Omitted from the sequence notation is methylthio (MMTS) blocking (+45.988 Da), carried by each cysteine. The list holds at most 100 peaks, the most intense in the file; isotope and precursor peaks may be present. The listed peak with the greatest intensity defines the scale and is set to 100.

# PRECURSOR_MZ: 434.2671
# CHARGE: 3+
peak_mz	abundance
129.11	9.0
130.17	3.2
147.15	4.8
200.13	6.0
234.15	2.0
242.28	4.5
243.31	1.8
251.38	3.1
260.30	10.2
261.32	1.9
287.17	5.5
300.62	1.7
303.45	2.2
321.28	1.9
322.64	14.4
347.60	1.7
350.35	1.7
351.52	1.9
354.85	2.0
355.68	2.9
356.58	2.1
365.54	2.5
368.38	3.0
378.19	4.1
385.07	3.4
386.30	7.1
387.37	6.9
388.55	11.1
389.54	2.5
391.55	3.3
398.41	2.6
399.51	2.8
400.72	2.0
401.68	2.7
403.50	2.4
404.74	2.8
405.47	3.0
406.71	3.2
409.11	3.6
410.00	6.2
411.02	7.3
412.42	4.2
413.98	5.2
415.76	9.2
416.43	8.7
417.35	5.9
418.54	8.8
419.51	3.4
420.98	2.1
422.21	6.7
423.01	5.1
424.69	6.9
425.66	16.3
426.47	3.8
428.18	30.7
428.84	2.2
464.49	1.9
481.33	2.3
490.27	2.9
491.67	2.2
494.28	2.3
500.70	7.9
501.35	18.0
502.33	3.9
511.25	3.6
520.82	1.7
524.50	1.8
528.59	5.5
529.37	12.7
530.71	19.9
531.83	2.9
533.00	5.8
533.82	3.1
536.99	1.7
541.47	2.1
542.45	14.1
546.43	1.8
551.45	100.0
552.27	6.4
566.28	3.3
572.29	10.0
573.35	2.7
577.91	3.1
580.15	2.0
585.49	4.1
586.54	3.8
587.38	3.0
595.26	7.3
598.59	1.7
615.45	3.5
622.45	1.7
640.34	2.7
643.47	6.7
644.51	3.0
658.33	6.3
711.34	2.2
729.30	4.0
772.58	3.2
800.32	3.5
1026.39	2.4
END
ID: AKTEVEAALLKK [99%]
Modified residues: none
Intensity explained: 45%
Bond coverage: 7 of 11
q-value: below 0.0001
From protein: Calponin-homology (CH) domain-containing protein (BEMITA_LOCUS11380, A0A9P0CGX5)
Protein positions: 7392-7403
Species: Bemisia tabaci
Neutral mass: 1299.779 Da
Peak assignments: 129.11 is y1-H2O; 147.15 is y1; 200.13 is b2; 322.64 is y6++; 388.55 is y3; 389.54 is y3 isotope; 428.18 is p-H2O+++; 501.35 is y4; 502.33 is y4 isotope; 529.37 is b5; 542.45 is y10-H2O++; 551.45 is y10++; 572.29 is y5; 573.35 is y5 isotope; 643.47 is y6; 644.51 is y6 isotope; 658.33 is b6; 729.30 is b7; 772.58 is y7; 800.32 is b8

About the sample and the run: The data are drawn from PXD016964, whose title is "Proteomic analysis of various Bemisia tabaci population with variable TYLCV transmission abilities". Sample source (organism): Bemisia tabaci. Whole-body proteomes of nine laboratory-reared whitefly populations from two cryptic species (MEAM1 and MED) differing in their ability to transmit Tomato yellow leaf curl virus were compared. The aim was to find insect and bacterial symbiont proteins associated with efficient virus transmission, with three biological and three technical replicates per population. Sample details: material: whole adult insects; medium: cotton seedlings. Digested with trypsin. The instrument in this experiment was LTQ Orbitrap Velos. Low-resolution MS/MS; allow 0.5 m/z on fragment masses.